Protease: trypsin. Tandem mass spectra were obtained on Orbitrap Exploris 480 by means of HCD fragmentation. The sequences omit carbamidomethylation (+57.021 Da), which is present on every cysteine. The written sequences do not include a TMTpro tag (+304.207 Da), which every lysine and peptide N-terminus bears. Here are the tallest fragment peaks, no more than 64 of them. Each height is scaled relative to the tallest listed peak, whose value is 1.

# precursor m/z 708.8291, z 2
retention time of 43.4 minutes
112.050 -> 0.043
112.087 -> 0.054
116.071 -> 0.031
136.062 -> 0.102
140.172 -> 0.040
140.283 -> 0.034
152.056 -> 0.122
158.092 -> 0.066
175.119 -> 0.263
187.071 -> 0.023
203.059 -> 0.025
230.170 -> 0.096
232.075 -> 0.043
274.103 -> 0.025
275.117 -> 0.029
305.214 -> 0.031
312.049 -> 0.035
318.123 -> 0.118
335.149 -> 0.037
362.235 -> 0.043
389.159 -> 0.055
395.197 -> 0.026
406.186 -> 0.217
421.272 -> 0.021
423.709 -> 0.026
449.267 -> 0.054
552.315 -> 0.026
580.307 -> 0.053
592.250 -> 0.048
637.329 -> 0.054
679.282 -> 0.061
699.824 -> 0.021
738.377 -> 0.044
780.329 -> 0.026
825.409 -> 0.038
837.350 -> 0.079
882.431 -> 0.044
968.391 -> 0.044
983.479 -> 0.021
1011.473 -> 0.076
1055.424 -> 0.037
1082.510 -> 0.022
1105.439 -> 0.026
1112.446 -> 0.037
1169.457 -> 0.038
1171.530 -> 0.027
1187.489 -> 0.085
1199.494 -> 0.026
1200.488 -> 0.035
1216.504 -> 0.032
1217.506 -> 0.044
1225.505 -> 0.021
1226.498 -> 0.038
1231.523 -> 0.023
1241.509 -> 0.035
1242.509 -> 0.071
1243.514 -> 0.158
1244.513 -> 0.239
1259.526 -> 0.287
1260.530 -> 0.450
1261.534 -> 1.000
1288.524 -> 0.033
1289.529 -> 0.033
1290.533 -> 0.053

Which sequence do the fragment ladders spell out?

In neutral form, the 2+ precursor at m/z 708.8291 has a mass of 1415.644 Da.

Starting from water plus a proton (19.018), the y series reads from the C-terminus:
y1 175.119: +156.101 = R
y2 335.149: +160.030 = C(+57.02)
y3 406.186: +71.037 = A
y? 592.250: +186.064 = a gap that may be W, or A + D, or E + G (this step gives no order)
y? 679.282: +87.032 = S
y? 780.329: +101.047 = T
y? 837.350: +57.021 = G
y? 968.391: +131.041 = M
y? 1055.424: +87.033 = S
Whole peptide (MH+) minus the last y ion: 361.23 = G with the terminal +304.21

b series, read from the N-terminus, beginning at a proton (1.007):
b1 362.235: +361.228 = G with the terminal +304.21
b2 449.267: +87.032 = S
b3 580.307: +131.040 = M
b4 637.329: +57.022 = G
b5 738.377: +101.048 = T
b6 825.409: +87.032 = S
b7 882.431: +57.022 = G
b8 1011.473: +129.042 = E
b9 1082.510: +71.037 = A
What is left from the last b ion to MH+ less water: 316.13 = a gap that may be C(+57.02) + R (this step gives no order)

Spectrum assigned to GSMGTSGEACR (calc. 1415.646 Da).

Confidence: 0.99
Ion assignments:
112.087  immonium R-NH3
158.092  y1-NH3+
175.119  y1+
274.103  int(SGE)
305.214  tag ion
318.123  y2-NH3+
335.149  y2+
362.235  b1+
389.159  y3-NH3+
406.186  y3+
421.272  a2+
449.267  b2+
552.315  a3+
580.307  b3+
592.250  y5+
637.329  b4+
679.282  y6+
699.824  p-H2O++
738.377  b5+
780.329  y7+
825.409  b6+
837.350  y8+
882.431  b7+
968.391  y9+
983.479  a8+
1011.473  b8+
1055.424  y10+
1082.510  b9+